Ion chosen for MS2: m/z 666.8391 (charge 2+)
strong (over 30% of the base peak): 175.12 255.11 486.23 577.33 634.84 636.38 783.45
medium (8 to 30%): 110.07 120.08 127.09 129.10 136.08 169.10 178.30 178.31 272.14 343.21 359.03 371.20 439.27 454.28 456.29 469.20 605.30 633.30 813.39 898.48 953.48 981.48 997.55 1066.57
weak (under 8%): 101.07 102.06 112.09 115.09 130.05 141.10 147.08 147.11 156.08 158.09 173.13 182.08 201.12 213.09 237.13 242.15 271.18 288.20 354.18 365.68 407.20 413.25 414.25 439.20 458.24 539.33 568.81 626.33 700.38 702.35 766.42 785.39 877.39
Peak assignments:
y1 +R 175.12
y2 +I 288.20
y4 +PA 456.29
y6 +PM(+15.99) 700.38
b2 +DR 272.14
b3 +V 371.20
b4 +D 486.23
b5 +F 633.30
b6(2+) +P 365.68
b7 +M(+15.99) 877.39
b7(2+) 439.20
y1-17 158.09
y2-17 271.18
y4-17 439.27
y5-64 539.33
y6-64 636.38
y7-64 783.45
y8-64 898.48
y9-64 997.55
b2-17 255.11
b3-17 354.18
b4-17 469.20
b7-64 813.39
b9-64 981.48
a3 343.21
a4 458.24
a5 605.30
precursor-64(2+) 634.84
imm R-17 112.09
imm F 120.08
First choice: DRVDFPM(+15.99)PAIR (0.99)
Elemental formula: C58H93N17O17S; Theoretical neutral mass: 1331.6656 Da; Share of listed intensity explained: 64%; Cleavages seen: 8 of 10; Precursor neutral mass: 1331.664 Da; Specificity: one end was not made by the enzyme; Residues whose order the peaks leave open: D1-R2, P8-A9

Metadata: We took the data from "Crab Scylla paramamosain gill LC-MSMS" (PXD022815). The sample under study is from Scylla paramamosain. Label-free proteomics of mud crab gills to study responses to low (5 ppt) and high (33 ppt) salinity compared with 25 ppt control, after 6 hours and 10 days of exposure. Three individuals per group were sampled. The protease here was trypsin. Spectra were recorded on Orbitrap Fusion Lumos using HCD fragmentation.